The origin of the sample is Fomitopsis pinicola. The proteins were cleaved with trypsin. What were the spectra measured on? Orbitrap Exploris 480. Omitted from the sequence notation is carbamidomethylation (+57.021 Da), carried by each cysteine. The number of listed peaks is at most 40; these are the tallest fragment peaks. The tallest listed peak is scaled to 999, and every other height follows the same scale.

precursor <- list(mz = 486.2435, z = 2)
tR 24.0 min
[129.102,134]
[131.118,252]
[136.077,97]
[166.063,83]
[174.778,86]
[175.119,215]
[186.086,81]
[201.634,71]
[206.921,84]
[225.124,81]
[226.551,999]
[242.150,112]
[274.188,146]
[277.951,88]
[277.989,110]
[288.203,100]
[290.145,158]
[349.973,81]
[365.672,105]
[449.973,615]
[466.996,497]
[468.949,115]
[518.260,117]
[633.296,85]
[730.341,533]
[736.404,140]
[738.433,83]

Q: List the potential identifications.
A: LQPDIDDR
ID confidence: almost certain, 99%
Other contenders: -

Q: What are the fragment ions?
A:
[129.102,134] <?>
[131.118,252] <?>
[136.077,97] <?>
[166.063,83] <?>
[174.778,86] <?>
[175.119,215] <y1+>
[186.086,81] <?>
[201.634,71] <?>
[206.921,84] <?>
[225.124,81] <b2-NH3+>
[226.551,999] <?>
[242.150,112] <b2+>
[274.188,146] <?>
[277.951,88] <?>
[277.989,110] <?>
[288.203,100] <?>
[290.145,158] <y2+>
[349.973,81] <?>
[365.672,105] <y6++>
[449.973,615] <?>
[466.996,497] <?>
[468.949,115] <?>
[518.260,117] <y4+>
[633.296,85] <y5+>
[730.341,533] <y6+>
[736.404,140] <?>
[738.433,83] <?>

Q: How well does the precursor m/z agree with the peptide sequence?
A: The calculated m/z comes out at 486.2433, for an error of +0.5 ppm.